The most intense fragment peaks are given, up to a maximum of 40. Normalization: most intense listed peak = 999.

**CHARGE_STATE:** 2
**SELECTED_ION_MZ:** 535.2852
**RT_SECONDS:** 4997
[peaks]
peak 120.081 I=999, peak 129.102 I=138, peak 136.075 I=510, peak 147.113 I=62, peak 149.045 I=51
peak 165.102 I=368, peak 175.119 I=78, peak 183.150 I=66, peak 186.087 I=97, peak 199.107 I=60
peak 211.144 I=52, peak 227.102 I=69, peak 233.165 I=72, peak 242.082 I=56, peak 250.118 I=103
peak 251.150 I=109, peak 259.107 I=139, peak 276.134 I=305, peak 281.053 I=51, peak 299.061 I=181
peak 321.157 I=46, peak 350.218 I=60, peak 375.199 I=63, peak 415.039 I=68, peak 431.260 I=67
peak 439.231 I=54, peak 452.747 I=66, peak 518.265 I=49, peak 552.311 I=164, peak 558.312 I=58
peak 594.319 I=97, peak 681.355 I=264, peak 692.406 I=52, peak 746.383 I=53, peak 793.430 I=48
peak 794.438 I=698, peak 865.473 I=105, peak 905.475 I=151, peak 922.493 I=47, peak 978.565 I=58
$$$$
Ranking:
1. FQLELTYR: very strong
Mods: none
Elemental formula: C50H76N12O14
Matched intensity: 61%
Cleavages seen: 6 of 7
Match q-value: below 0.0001
Measured neutral mass: 1068.556 Da
Residues whose order the peaks leave open: T6-Y7
Peak assignments:
120.081 → imm(F)
136.075 → imm(Y)
175.119 → y_1
259.107 → b_2-NH3
276.134 → b_2
321.157 → y_2-NH3
439.231 → y_3
452.747 → y_7-H2O²⁺
518.265 → b_4
552.311 → y_4
681.355 → y_5
794.438 → y_6
905.475 → y_7-NH3
922.493 → y_7
Apparently also in the isolation window: GGYVLHIGTIYGNLK/3 at m/z 535.63, with y_1 147.113, y_4 431.260, y_5 594.319, y_8 865.473, y_9 978.565

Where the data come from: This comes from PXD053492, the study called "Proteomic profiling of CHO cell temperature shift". organism=Cricetulus griseus. Conditions of this sample: strain: CHO-K1 (monoclonal antibody producing); material: cells; medium: SFM-II; treatment: 37 °C (no shift). The enzyme used for digestion was trypsin. MS/MS on Orbitrap Eclipse, fragmentation by HCD.